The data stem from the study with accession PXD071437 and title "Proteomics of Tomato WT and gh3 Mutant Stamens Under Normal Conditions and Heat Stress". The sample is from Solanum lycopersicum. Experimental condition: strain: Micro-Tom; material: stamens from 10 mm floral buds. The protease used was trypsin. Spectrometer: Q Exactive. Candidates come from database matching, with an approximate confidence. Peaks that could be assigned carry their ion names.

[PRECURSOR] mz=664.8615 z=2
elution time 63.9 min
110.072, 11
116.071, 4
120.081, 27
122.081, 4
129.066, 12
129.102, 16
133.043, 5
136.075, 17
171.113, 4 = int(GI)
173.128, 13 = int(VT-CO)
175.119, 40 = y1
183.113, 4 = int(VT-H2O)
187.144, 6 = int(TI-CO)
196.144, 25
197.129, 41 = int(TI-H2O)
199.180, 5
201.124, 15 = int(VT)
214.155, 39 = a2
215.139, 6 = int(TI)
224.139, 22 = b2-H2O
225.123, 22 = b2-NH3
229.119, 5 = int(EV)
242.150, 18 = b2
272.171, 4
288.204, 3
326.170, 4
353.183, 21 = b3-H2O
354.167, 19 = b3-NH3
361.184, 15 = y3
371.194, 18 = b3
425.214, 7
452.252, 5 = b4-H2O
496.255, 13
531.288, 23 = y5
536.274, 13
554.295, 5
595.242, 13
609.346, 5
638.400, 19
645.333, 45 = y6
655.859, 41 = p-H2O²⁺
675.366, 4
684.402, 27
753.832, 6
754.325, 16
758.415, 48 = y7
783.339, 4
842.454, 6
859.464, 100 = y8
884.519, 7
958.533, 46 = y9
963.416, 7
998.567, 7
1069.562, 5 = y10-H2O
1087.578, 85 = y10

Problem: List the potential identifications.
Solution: QLEVTINGIGER (prob. 99%)

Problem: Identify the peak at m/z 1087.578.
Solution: The m/z 1087.578 peak is y10, meaning the last 10 residues (EVTINGIGER), charge 1+.

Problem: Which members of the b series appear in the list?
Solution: b2 and b3.

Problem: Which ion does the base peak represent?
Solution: The identity of the m/z 859.464 peak is y8: the last 8 residues (TINGIGER), charge 1+.